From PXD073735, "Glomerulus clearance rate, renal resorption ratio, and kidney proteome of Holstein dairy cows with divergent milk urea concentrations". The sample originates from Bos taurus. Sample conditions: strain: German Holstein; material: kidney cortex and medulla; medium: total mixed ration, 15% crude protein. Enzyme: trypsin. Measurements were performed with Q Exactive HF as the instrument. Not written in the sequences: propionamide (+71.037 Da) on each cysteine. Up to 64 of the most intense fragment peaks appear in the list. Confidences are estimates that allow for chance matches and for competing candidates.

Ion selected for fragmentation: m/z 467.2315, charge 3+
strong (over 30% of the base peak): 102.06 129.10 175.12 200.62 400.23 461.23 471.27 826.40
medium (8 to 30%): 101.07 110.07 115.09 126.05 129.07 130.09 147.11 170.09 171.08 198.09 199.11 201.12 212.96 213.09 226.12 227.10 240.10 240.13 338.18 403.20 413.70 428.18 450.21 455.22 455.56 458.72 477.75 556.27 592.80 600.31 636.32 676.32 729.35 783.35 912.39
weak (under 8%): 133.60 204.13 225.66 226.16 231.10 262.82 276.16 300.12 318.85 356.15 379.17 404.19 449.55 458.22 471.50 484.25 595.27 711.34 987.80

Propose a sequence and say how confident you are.
QSTEKPEEAPQR (confidence 0.99)

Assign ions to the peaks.
175.12 y1, 400.23 y3, 200.62 y3 2+, 471.27 y4, 600.31 y5, 729.35 y6, 826.40 y7, 413.70 y7 2+, 477.75 y8 2+, 592.80 y10 2+, 636.32 y11 2+, 711.34 y6-H2O, 198.09 b2-H2O, 300.12 b3-NH3, 428.18 b4-H2O, 556.27 b5-H2O, 783.35 b7-NH3, 912.39 b8-NH3, 101.07 a1, 461.23 precursor-H2O 3+, 199.11 int(PE-CO), 213.09 int(TE-H2O), 226.12 int(PQ), 226.16 int(KP), 227.10 int(PE), 231.10 int(TE), 102.06 E immonium, 201.12 y3 2+ isotope

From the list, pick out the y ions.
y1, y3, y4, y5, y6, y7, y8, y10 and y11.

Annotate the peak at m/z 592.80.
The m/z 592.80 peak is y10 2+, meaning the last 10 residues (TEKPEEAPQR), charge 2+.